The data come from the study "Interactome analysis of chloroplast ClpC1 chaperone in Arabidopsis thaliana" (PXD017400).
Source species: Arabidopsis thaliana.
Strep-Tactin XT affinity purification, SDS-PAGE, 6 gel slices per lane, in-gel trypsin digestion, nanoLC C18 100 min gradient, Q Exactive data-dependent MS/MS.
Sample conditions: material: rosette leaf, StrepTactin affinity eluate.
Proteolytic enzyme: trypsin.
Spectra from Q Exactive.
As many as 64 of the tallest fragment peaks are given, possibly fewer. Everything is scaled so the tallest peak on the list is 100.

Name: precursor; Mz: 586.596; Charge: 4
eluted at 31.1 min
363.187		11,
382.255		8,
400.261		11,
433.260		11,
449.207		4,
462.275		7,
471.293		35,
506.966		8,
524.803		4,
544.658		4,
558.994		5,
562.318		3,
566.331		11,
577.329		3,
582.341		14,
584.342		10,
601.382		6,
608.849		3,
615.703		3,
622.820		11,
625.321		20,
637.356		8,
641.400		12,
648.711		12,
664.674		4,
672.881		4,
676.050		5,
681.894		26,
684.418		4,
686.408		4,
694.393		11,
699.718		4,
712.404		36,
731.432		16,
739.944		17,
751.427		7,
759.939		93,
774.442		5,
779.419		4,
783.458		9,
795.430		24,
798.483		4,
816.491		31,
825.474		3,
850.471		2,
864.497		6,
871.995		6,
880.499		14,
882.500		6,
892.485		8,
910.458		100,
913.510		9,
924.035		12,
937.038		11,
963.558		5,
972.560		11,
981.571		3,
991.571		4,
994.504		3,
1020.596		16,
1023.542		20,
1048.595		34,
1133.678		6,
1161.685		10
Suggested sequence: KGLTPSQIGVILRDSHGIPQVK
Confidence: 99%
Mods: none
Chemical formula: C104H179N31O30
Monoisotopic mass: 2342.3434 Da
Explained intensity: 54%
Precursor neutral mass: 2342.355 Da
Fragment assignments: {"400.261": "b4+", "471.293": "y4+", "506.966": "y14+++", "544.658": "y15+++", "566.331": "b6-H2O+", "582.341": "parent-NH3++++", "584.342": "b6+", "641.400": "y6+", "648.711": "y18+++", "672.881": "y12-H2O++", "681.894": "y12++", "694.393": "b7-H2O+", "712.404": "b7+", "731.432": "y13++", "739.944": "b14++", "751.427": "y14-NH3++", "759.939": "y14++", "774.442": "b15-H2O++", "783.458": "b15++", "816.491": "y15++", "825.474": "b8+", "864.497": "b9-H2O+", "871.995": "b17-NH3++", "880.499": "b17++", "882.500": "b9+", "924.035": "y17++", "937.038": "b18++", "963.558": "b10-H2O+", "972.560": "y18++", "981.571": "b10+"}